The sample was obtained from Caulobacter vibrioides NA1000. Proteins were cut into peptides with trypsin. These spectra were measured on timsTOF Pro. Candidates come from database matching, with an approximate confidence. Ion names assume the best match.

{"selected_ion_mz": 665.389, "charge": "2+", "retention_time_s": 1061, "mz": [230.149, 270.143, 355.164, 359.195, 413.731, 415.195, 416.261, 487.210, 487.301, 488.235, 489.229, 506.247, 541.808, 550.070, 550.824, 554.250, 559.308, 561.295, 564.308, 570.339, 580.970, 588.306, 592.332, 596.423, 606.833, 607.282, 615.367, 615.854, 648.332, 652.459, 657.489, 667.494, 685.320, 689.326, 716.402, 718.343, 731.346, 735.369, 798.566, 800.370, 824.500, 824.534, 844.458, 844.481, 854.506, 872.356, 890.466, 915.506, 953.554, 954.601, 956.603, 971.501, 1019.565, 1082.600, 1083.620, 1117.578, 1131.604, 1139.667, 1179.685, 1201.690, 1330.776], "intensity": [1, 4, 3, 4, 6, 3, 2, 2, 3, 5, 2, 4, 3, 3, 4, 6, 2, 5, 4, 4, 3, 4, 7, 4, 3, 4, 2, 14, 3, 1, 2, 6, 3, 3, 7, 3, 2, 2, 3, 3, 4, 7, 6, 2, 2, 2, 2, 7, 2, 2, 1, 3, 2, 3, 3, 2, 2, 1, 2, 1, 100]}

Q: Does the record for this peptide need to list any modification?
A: No modifications to list.

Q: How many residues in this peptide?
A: 11 residues long.

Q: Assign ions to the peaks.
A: 506.25 y4, 890.47 y7, 559.31 y9^2+, 615.85 y10^2+, 596.42 b5, 824.53 b7, 1082.60 b9, 541.81 b9^2+, 592.33 b10^2+, 230.15 y2-H2O, 359.20 y3-H2O, 488.24 y4-H2O

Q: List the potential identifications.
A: VLVKRVEEETK - 99%

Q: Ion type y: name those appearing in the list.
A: y4, y7, y9 and y10.

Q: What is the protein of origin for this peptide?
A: Co-chaperonin GroES (groES, B8H164), residues 10 to 20.

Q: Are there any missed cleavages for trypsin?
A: Yes, 2; the enzyme did not cut after K4 and R5.

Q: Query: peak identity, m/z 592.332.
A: The peak at m/z 592.332 is assigned to b10^2+, which represents the first 10 residues (VLVKRVEEET), charge 2+.